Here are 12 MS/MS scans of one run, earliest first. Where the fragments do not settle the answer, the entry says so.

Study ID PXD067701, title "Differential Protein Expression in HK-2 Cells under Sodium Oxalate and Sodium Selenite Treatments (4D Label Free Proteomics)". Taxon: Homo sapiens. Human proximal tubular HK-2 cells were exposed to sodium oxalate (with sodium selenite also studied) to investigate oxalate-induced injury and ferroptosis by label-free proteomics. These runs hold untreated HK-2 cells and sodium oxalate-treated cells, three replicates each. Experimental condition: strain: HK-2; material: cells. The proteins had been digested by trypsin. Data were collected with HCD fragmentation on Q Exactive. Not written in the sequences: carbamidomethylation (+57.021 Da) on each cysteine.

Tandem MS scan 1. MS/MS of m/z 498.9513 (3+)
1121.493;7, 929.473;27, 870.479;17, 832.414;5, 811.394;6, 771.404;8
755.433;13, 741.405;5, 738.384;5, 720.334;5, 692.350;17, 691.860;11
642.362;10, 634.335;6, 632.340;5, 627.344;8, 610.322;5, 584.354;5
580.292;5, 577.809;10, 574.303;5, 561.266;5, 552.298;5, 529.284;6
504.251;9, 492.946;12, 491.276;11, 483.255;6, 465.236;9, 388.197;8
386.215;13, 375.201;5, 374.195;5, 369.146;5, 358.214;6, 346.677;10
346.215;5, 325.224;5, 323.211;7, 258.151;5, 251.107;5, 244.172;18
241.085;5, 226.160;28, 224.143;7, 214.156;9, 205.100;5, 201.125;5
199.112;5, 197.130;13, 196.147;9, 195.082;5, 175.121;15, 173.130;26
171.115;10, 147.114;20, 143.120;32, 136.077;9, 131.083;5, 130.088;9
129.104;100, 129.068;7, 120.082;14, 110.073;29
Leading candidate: QIVPKPEEEVAQK
Assignment confidence: 0.99
Backbone bonds with an ion: 7 of 12
Peak annotations: y1-H2O 129.104; y1-NH3 130.088; y1 147.114; a2 214.156; b2-H2O 224.143; y2-NH3 258.151; b3-H2O 323.211; y3 346.215; y8++ 465.236; precursor-H2O+++ 492.946; y9++ 529.284; y10++ 577.809; y11++ 627.344; y7 832.414; y8 929.473

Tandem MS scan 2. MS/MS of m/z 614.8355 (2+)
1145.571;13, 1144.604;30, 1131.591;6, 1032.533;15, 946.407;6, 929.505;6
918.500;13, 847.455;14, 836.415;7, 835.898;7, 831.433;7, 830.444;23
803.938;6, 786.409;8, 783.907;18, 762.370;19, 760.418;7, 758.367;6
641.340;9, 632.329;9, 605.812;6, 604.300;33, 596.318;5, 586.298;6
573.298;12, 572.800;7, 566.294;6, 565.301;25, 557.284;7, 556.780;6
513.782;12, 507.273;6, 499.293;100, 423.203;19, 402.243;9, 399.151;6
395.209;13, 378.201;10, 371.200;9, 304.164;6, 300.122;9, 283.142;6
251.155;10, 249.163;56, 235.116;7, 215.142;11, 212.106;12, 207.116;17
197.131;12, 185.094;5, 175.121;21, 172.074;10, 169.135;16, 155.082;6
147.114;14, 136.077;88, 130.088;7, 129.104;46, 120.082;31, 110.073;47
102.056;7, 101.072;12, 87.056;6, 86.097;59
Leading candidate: VPNASCVQVVR
Assignment confidence: 0.90
Backbone bonds with an ion: 6 of 10
Peak annotations: immonium N 87.056; immonium Q 101.072; a2 169.135; y1 175.121; b2 197.131; y10-NH3++ 556.780; y10-NH3++ iso1 557.284; y10++ 565.301; y6 760.418; y7-NH3 830.444; y7 847.455; y8 918.500; y9 1032.533

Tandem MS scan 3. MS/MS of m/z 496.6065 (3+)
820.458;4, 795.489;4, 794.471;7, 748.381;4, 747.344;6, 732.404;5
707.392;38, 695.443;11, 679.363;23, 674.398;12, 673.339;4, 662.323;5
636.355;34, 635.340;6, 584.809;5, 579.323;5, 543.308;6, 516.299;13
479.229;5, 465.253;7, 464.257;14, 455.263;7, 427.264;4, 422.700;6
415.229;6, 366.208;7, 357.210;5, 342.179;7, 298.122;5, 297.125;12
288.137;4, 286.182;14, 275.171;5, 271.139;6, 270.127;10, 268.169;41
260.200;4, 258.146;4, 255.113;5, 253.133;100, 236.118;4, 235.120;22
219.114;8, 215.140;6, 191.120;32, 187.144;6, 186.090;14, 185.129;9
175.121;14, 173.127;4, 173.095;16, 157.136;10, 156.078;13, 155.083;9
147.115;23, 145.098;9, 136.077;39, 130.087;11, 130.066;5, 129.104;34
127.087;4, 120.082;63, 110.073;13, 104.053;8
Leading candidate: AFTGSTEVGHLIQK
Assignment confidence: 0.40
Other possibilities: another sequence or form (0.60)
Peak annotations: immonium H 110.073; immonium F 120.082; y1-H2O 129.104; y1-NH3 130.087; y1 147.115; a2 191.120; b2 219.114; y2-NH3 258.146; y2 275.171; y11++ 584.809; y12++ 635.340

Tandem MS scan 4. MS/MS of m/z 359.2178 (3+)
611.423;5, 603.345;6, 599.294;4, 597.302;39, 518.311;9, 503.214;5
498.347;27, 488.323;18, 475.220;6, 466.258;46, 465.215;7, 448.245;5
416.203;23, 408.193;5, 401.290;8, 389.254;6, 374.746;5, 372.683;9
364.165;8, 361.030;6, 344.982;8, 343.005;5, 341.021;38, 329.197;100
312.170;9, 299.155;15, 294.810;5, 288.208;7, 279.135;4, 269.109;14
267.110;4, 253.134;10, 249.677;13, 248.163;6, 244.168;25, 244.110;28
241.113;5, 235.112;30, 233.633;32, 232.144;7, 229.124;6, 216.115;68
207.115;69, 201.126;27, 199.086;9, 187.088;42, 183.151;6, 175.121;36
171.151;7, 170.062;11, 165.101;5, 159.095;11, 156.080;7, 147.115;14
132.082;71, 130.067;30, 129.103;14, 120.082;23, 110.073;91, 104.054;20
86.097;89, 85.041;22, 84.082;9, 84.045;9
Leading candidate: TPEHLPLLR
Assignment confidence: 0.85
Other possibilities: another sequence or form (0.15)
Backbone bonds with an ion: 6 of 8
Peak annotations: immonium E-H2O 84.045; immonium L/I 86.097; immonium H 110.073; y1 175.121; y4++ 249.677; y2 288.208; PEH internal 364.165; y6++ 374.746; y3 401.290; b4 465.215; y4 498.347; y5 611.423

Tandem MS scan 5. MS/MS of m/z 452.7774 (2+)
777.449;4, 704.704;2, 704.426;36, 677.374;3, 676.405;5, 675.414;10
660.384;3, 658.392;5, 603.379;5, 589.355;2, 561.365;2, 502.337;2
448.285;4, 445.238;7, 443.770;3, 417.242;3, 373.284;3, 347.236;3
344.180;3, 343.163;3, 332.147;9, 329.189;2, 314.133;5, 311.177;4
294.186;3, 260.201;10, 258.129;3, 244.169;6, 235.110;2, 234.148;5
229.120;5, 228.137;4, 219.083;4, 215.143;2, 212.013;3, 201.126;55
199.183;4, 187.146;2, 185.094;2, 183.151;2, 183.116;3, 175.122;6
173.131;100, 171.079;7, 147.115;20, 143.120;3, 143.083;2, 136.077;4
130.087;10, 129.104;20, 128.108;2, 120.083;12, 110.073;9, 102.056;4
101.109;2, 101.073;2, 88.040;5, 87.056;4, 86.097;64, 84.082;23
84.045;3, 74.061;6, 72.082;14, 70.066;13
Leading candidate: SITTEILK
Assignment confidence: 0.98
Backbone bonds with an ion: 5 of 7
Peak annotations: immonium T 74.061; immonium E-H2O 84.045; immonium K-NH3 84.082; immonium L/I 86.097; immonium K 101.109; immonium E 102.056; y1-H2O 129.104; y1-NH3 130.087; y1 147.115; a2 173.131; b2-H2O 183.116; IT-CO internal 187.146; b2 201.126; IT internal 215.143; y2 260.201; TTE internal 332.147; y3 373.284; precursor-H2O++ 443.770; ITTE internal 445.238; y5 603.379; y6 704.426

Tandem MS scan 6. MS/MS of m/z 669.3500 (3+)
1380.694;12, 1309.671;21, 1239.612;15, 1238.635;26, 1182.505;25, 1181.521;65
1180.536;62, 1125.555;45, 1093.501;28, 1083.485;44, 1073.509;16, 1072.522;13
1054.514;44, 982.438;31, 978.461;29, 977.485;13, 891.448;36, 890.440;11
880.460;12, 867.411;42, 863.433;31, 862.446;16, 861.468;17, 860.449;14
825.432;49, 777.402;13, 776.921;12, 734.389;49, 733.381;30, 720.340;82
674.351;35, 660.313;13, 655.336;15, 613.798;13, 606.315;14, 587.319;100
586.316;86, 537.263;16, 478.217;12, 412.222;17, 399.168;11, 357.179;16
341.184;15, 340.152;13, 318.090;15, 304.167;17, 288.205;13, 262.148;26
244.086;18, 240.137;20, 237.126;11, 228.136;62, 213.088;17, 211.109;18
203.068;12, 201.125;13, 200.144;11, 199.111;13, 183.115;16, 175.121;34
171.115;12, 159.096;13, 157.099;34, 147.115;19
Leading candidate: INEPTAAALAYGLDKSEDK
Assignment confidence: 0.99
Backbone bonds with an ion: 11 of 18
Peak annotations: y1 147.115; a2 200.144; b2-NH3 211.109; b2 228.136; b3-NH3 340.152; PTAA internal 341.184; b3 357.179; PTAAA internal 412.222; y4 478.217; b5-H2O 537.263; y5 606.315; y12++ 655.336; y16++ 825.432; y8 891.448; y9 1054.514; y10 1125.555; y11 1238.635; y12 1309.671; y13 1380.694

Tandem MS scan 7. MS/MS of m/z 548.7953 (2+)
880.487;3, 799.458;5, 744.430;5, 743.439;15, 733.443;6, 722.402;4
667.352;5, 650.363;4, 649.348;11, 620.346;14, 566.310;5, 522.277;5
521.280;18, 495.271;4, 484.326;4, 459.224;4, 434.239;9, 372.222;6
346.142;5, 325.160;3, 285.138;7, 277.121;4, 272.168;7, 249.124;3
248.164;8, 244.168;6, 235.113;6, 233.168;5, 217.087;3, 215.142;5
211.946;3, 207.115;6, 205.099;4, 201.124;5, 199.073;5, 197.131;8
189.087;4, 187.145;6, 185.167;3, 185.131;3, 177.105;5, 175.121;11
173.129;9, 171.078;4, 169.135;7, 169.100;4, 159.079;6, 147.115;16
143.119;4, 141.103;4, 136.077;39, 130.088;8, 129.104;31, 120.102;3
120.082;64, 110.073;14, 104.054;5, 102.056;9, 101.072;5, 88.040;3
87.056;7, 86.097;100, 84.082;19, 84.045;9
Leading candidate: ESFLVSWTK
Assignment confidence: 0.99
Backbone bonds with an ion: 7 of 8
Peak annotations: immonium E-H2O 84.045; immonium K-NH3 84.082; immonium L/I 86.097; a1 102.056; immonium F 120.082; y1-H2O 129.104; y1-NH3 130.088; y1 147.115; a2 189.087; b2-H2O 199.073; b2 217.087; y2 248.164; b3-H2O 346.142; y3 434.239; b4-H2O 459.224; y4 521.280; y5 620.346; y6 733.443; y7 880.487

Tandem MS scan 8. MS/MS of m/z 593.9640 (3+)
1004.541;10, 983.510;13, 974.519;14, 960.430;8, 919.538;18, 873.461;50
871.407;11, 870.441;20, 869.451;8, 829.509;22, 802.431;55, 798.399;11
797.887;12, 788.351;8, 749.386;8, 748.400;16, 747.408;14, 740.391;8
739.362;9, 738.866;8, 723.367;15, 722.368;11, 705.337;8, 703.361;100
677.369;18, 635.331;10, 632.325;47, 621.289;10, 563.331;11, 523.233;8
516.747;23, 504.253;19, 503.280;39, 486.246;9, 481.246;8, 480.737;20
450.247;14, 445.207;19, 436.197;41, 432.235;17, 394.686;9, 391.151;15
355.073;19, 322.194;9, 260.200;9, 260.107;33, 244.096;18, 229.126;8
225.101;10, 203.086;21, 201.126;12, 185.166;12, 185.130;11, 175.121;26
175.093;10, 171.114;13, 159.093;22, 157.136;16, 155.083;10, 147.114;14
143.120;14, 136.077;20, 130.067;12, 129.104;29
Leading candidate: VCMLSNTTAVAEAWAR
Assignment confidence: 0.99
Backbone bonds with an ion: 10 of 15
Peak annotations: immonium W 159.093; y1 175.121; b2 260.107; b3 391.151; y3 432.235; y4-NH3 486.246; y4 503.280; y5 632.325; y6 703.361; b7-H2O 788.351; y7 802.431; y8 873.461; b9-H2O 960.430; y9 974.519

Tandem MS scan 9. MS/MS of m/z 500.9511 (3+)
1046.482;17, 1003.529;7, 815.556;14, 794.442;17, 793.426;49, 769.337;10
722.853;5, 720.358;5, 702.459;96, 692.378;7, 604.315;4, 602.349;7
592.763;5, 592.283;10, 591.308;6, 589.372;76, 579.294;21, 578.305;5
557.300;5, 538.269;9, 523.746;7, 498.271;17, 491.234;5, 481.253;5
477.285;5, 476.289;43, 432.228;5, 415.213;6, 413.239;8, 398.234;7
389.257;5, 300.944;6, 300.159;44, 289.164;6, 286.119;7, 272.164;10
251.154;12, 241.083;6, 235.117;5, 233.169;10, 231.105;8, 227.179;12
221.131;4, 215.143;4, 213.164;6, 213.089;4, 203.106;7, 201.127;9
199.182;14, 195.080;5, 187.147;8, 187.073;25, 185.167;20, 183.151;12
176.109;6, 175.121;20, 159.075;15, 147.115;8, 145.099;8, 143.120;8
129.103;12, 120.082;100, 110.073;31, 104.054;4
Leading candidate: VINGNPITIFQER
Assignment confidence: 0.99
Backbone bonds with an ion: 7 of 12
Peak annotations: immonium F 120.082; y1 175.121; a2 185.167; b2 213.164; NGN internal 286.119; y3 432.228; b5 498.271; b6-NH3 578.305; y4 579.294; y5 692.378; y6 793.426

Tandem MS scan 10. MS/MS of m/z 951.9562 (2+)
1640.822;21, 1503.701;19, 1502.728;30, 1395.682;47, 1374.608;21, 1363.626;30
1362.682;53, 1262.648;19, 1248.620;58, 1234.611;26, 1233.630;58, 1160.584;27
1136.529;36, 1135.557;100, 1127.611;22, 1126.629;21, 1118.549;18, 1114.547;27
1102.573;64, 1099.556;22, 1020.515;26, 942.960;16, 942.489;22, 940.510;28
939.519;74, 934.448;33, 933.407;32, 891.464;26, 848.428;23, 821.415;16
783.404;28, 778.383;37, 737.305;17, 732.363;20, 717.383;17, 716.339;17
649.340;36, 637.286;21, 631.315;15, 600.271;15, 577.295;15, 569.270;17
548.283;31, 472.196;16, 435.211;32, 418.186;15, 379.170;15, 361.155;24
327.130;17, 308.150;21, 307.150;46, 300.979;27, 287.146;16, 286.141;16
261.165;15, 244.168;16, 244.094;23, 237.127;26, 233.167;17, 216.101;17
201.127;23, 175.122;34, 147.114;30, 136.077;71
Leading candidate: YGGTEFIDELETLCQK
Assignment confidence: 0.98
Backbone bonds with an ion: 11 of 15
Peak annotations: immonium Y 136.077; y1 147.114; GGT internal 216.101; b4-H2O 361.155; b4 379.170; y3-NH3 418.186; y3 435.211; y4 548.283; y5-H2O 631.315; y5 649.340; y6 778.383; y7 891.464; precursor-H2O++ 942.960; y8 1020.515; y9 1135.557; y10 1248.620; y11 1395.682

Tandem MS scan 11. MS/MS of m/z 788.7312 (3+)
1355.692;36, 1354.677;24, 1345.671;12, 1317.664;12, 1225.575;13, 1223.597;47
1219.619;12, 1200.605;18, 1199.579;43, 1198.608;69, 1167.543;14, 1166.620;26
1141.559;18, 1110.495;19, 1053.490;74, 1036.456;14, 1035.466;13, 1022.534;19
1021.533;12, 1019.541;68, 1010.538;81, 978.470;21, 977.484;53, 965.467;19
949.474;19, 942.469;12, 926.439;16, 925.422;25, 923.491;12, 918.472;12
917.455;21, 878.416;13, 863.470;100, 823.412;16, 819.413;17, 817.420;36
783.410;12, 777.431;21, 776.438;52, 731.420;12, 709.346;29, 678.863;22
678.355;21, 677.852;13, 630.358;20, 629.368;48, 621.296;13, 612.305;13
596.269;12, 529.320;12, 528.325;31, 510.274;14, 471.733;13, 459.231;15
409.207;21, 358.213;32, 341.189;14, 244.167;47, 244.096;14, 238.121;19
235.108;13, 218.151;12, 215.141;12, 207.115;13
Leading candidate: GTWNHITDQIGMFSFTGLNPK
Assignment confidence: 0.99
Backbone bonds with an ion: 13 of 20
Peak annotations: FS-CO internal 207.115; IT internal 215.141; FS internal 235.108; DQ internal 244.096; y2 244.167; y3-NH3 341.189; y3 358.213; y5 528.325; b5 596.269; b11++ 612.305; y6 629.368; b6 709.346; y7 776.438; y15-H2O++ 819.413; y8 863.470; b8 925.422; y9 1010.538; b9-H2O 1035.466; b9-NH3 1036.456; b9 1053.490; y10 1141.559; y11 1198.608; b11 1223.597

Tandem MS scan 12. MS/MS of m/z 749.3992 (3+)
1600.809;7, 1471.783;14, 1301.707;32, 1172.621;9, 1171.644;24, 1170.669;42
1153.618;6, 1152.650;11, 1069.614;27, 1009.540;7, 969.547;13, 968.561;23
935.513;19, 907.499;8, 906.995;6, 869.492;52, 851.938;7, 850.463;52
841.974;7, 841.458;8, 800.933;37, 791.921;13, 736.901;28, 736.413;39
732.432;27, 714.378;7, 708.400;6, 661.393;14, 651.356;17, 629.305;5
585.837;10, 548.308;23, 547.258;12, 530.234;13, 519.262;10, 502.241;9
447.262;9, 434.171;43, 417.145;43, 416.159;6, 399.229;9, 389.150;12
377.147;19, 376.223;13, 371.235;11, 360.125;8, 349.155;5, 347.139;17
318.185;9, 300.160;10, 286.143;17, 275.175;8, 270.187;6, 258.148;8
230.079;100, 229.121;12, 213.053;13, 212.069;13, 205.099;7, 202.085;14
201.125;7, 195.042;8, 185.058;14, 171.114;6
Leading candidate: DNFGIVEGLMTTVHAITATQK
Assignment confidence: 0.99
Backbone bonds with an ion: 17 of 20
Peak annotations: GI internal 171.114; TV internal 201.125; a2 202.085; FG internal 205.099; b2-H2O 212.069; b2-NH3 213.053; VE internal 229.121; b2 230.079; y2-NH3 258.148; y2 275.175; VEG internal 286.143; EGL internal 300.160; FGI internal 318.185; a3 349.155; b3-NH3 360.125; y3 376.223; b3 377.147; GIVE internal 399.229; b4-H2O 416.159; b4-NH3 417.145; b4 434.171; y4 447.262; a5 519.262; b5-NH3 530.234; b5 547.258; y5 548.308; y11++ 585.837; b6-NH3 629.305; y12++ 651.356; y6 661.393; y7 732.432; y14++ 736.413; y15-H2O++ 791.921; y15++ 800.933; y16-H2O++ 841.458; y16++ 850.463; y8 869.492; y17++ 906.995; y17++ iso1 907.499; y18++ 935.513; y9 968.561; y10 1069.614; y11-H2O 1152.650; y11-NH3 1153.618; y11 1170.669; y12 1301.707; y14 1471.783